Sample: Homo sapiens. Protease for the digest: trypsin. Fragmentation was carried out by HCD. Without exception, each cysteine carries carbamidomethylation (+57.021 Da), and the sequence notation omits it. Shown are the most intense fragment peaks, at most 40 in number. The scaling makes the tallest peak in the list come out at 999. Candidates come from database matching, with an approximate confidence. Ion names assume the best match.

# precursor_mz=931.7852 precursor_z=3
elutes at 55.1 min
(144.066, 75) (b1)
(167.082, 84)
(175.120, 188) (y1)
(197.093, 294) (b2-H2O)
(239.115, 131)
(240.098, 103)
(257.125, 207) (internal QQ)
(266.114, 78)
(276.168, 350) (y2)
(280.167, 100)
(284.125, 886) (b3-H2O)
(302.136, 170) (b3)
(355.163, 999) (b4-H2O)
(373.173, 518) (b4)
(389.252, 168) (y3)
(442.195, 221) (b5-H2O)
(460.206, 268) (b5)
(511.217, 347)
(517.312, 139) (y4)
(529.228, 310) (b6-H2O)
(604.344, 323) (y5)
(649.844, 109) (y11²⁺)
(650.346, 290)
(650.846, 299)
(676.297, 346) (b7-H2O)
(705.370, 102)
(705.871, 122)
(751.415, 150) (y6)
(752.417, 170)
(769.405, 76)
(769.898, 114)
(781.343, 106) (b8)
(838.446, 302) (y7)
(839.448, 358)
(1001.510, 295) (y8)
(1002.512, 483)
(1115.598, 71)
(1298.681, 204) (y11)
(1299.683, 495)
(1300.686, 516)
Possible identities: {"(ac)-TASASSFSSSQGVQQPSIYSFSQITR": "99%"}
Formula: C120H185N33O44
Error: +3.0 ppm
Matched intensity: 63%
Species: Homo sapiens
Measured neutral mass: 2792.334 Da
Stretches of unproven order: A2-S3, S6-S8, S9-Q15, P16-I18